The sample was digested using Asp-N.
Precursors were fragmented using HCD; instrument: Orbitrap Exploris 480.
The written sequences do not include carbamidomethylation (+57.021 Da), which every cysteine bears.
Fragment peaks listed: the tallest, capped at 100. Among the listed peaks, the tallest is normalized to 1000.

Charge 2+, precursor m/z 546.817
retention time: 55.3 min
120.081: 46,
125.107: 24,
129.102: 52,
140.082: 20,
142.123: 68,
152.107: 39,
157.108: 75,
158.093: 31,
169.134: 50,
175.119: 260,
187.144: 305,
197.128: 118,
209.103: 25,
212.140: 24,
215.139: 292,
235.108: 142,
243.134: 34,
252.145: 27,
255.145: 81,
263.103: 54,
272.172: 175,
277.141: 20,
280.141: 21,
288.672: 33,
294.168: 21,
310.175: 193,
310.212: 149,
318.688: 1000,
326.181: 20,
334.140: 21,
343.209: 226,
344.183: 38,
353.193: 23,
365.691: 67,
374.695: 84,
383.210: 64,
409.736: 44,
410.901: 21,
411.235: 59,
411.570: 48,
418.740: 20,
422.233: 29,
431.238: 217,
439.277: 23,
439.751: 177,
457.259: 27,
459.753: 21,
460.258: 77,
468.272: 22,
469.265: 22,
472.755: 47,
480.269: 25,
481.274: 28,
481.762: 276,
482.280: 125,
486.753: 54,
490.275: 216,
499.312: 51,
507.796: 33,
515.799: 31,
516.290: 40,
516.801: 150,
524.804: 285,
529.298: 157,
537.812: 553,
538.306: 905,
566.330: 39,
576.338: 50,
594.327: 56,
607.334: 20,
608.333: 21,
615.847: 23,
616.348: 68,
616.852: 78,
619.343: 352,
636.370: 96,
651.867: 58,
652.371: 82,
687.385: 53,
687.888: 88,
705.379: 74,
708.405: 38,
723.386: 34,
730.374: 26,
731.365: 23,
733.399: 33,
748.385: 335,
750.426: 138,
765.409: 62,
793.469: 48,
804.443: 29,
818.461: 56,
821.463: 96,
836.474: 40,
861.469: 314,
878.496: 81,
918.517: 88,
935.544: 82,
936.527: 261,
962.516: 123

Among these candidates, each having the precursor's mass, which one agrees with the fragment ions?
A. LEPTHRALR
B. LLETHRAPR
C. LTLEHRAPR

Select C (LTLEHRAPR). Matched b and y fragment ions: 5 for A, 14 for B and 17 for C.

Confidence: very high
Ions assigned:
ion	m/z
y1-H2O	157.108
y1-NH3	158.093
y1	175.119
a2	187.144
b2-H2O	197.128
b2	215.139
int LE	243.134
y2-NH3	255.145
y2	272.172
int HR	294.168
y5-NH3++	310.175
b3-H2O	310.212
y5++	318.688
y3-NH3	326.181
y3	343.209
int TLE	344.183
y6-NH3++	374.695
y6++	383.210
b7++	411.235
y7-NH3++	431.238
y7++	439.751
y8-H2O++	481.274
y8-NH3++	481.762
y4-NH3	482.280
y8++	490.275
y4	499.312
parent-H2O++	537.812
parent-NH3++	538.306
a5	566.330
b5	594.327
y5-NH3	619.343
y5	636.370
b6-NH3	733.399
y6-NH3	748.385
b6	750.426
y6	765.409
a7	793.469
b7-NH3	804.443
b7	821.463
y7-NH3	861.469
y7	878.496
b8	918.517
y8-NH3	962.516